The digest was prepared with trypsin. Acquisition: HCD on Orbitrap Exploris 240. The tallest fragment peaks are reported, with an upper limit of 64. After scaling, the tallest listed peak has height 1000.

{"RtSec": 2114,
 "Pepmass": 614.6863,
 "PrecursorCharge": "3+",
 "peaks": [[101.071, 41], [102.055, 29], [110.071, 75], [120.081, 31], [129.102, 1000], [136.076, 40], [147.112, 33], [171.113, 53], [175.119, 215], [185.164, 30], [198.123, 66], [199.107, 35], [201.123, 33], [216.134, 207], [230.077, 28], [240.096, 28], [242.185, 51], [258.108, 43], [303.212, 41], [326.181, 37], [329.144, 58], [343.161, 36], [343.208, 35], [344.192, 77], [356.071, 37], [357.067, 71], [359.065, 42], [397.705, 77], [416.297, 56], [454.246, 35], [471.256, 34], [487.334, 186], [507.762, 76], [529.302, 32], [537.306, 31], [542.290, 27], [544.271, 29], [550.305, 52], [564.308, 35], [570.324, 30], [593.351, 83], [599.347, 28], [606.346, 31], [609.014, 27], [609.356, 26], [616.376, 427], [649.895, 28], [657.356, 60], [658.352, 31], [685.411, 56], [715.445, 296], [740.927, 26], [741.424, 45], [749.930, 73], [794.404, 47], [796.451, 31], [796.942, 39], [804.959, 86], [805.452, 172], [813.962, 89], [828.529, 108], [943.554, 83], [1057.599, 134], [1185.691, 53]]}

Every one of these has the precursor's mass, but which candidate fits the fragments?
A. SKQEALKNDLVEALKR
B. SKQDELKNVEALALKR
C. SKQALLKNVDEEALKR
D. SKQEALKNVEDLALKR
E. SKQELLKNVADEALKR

A, peptide SKQEALKNDLVEALKR. In terms of matched b and y ions, the counts are 22 for A, 8 for B, 9 for C, 19 for D and 10 for E.

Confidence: near certain
Assignments:
ion	m/z
imm. Q	101.07
imm. E	102.06
y1+	175.12
b2-H2O+	198.12
b2-NH3+	199.11
b2+	216.13
internal-ND	230.08
internal-QE-H2O	240.10
internal-LK	242.19
internal-QE	258.11
y2+	303.21
b3-H2O+	326.18
internal-QEA	329.14
internal-NDL	343.16
b3+	344.19
y3+	416.30
internal-LKND	471.26
y4+	487.33
b9++	507.76
y9++	529.30
b5+	544.27
b10++	564.31
y10++	593.35
y5-NH3+	599.35
p-NH3+++	609.01
y5+	616.38
y11++	649.90
b6+	657.36
y12++	685.41
y6+	715.45
y13-H2O++	740.93
y13-NH3++	741.42
y13++	749.93
y14-H2O++	804.96
y14-NH3++	805.45
y14++	813.96
y7+	828.53
y8+	943.55
y9+	1057.60
y10+	1185.69